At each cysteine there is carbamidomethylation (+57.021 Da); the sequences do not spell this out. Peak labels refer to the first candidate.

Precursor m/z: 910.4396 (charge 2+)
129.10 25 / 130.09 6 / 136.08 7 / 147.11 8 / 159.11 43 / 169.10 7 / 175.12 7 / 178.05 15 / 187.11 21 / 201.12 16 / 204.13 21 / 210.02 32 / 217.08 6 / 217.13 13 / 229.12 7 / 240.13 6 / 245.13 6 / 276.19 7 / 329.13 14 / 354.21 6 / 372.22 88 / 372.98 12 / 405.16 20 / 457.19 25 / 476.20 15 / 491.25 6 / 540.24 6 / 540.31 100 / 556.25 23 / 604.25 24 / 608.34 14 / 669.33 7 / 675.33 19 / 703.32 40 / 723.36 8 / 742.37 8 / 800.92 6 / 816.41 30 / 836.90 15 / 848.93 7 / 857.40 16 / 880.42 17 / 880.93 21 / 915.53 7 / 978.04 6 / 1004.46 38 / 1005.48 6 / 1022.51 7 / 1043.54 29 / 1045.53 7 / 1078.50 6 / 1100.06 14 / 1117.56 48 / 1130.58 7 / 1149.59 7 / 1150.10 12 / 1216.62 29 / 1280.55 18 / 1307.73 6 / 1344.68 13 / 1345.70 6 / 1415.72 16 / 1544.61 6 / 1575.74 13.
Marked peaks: 147.11 y1 +K | 204.13 y2 +G | 372.22 y4 +PA | 540.31 y6 +PA | 742.37 y8 +SD | 857.40 y9 +D | 1004.46 y10 +F | 1117.56 y11 +I | 1216.62 y12 +V | 1344.68 y13 +Q | 1415.72 y14 +A | 1575.74 y15 +C | 836.90 y16++ +P | 245.13 b2 +FP | 405.16 b3 +C | 476.20 b4 +A | 604.25 b5 +Q | 703.32 b6 +V | 816.41 b7 +I | 1078.50 b9 +FD | 1280.55 b11 +SD | 129.10 y1-H2O | 130.09 y1-NH3 | 187.11 y2-NH3 | 354.21 y4-H2O | 217.13 a2 | 675.33 a6 | 169.10 int PA | 240.13 int APA | 329.13 int PCA | 457.19 int PCAQ | 556.25 int PCAQV | 669.33 int PCAQVI
Putative IDs:
1) FPCAQVIFDSDPAPAGK | secure, 99%
Mods: only the fixed ones
Theoretical neutral mass: 1818.8611 Da
Share of listed intensity explained: 67%
Cleavages seen: 13 of 16
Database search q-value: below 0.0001
From protein: RNA polymerase II-associated factor 1 homolog (atms, Q9VN55)
Residues whose order the peaks leave open: S10-D11, P12-A13, P14-A15

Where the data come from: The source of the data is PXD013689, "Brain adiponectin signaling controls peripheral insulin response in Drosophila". The biological source of the sample is Drosophila melanogaster. Sample details: material: whole larvae lysate; extract: anti-Myc immunoprecipitation. Digestion: trypsin. Note that the instrument was Q Exactive.